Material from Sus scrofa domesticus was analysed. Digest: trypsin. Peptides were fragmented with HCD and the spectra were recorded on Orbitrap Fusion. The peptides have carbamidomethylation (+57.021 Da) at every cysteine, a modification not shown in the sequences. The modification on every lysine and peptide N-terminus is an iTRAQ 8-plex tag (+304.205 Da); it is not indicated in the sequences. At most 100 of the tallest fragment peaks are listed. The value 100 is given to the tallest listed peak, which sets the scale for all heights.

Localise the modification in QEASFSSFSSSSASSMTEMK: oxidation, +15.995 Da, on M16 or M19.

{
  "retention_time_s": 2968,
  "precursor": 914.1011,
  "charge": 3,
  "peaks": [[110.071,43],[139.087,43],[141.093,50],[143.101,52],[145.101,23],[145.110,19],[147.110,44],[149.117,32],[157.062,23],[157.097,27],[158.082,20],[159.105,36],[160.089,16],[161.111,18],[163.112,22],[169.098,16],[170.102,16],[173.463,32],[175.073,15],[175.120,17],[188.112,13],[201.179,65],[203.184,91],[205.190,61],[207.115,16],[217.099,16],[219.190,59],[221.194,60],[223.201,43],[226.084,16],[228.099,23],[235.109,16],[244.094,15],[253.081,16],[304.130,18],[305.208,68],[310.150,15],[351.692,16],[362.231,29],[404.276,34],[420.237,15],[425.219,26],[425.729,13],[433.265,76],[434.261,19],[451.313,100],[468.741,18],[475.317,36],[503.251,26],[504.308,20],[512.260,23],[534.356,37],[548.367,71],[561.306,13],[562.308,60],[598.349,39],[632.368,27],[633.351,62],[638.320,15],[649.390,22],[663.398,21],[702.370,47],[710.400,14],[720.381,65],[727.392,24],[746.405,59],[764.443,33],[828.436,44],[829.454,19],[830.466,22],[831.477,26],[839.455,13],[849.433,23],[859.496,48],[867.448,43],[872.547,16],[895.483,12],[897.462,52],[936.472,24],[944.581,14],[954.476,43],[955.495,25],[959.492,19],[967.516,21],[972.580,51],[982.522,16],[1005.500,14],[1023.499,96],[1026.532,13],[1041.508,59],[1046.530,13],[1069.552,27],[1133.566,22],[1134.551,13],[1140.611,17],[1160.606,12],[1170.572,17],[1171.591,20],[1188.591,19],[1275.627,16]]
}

M19 accounts for y2 at 598.349, y3 at 727.392 and y4 at 828.436, which M16 cannot do. The modification sits at M19, so the peptide is QEASFSSFSSSSASSMTEM(+15.99)K.

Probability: 0.99
Fragment assignments:
433.265	b1
451.313	y1
534.356	y2-CH4SO
562.308	b2
598.349	y2
633.351	b3
663.398	y3-CH4SO
702.370	b4-H2O
720.381	b4
727.392	y3
764.443	y4-CH4SO
828.436	y4
839.455	a5
849.433	b5-H2O
867.448	b5
895.483	y5-CH4SO
936.472	b6-H2O
954.476	b6
959.492	y5
1023.499	b7-H2O
1041.508	b7
1046.530	y6
1069.552	y7-CH4SO
1133.566	y7
1170.572	b8-H2O
1188.591	b8
1275.627	b9